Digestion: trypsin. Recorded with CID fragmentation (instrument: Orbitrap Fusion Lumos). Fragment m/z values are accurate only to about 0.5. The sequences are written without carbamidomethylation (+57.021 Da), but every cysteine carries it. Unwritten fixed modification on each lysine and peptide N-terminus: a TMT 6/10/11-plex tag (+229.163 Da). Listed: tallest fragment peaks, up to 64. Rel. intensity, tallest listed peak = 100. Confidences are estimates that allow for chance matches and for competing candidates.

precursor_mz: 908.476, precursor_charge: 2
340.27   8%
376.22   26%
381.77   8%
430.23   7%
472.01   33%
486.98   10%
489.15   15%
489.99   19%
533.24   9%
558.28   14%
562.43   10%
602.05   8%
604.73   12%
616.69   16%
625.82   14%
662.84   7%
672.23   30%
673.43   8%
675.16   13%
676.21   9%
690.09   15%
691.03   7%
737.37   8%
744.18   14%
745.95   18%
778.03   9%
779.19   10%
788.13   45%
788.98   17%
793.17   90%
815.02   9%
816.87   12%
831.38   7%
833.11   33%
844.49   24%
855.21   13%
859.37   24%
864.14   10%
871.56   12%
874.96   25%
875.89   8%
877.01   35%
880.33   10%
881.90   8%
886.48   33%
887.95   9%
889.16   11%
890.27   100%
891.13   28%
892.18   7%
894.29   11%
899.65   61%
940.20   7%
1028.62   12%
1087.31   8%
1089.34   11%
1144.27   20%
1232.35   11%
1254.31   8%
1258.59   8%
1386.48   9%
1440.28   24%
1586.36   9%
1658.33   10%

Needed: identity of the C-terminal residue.
The residue is lysine (K).

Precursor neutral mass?
1814.937 Da, from (m/z − 1.00728) × 2.

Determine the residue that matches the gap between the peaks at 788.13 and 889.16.
Taking the difference yields 101.03, in agreement with threonine (T), residue mass 101.05.

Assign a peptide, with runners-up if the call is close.
AEGANGPTTPEADK (99%)

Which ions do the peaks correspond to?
{"376.22": "y1", "430.23": "b2", "486.98": "b3", "558.28": "b4", "672.23": "b5", "788.13": "y5", "788.98": "y5 13C", "889.16": "y6", "899.65": "precursor-H2O++", "1087.31": "y8", "1144.27": "y9", "1254.31": "b11", "1258.59": "y10", "1386.48": "y12"}

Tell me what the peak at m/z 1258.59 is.
The m/z 1258.59 peak is y10, meaning the last 10 residues (NGPTTPEADK), charge 1+.

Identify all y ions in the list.
y1, y5, y6, y8, y9, y10 and y12.

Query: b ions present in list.
b2, b3, b4, b5 and b11.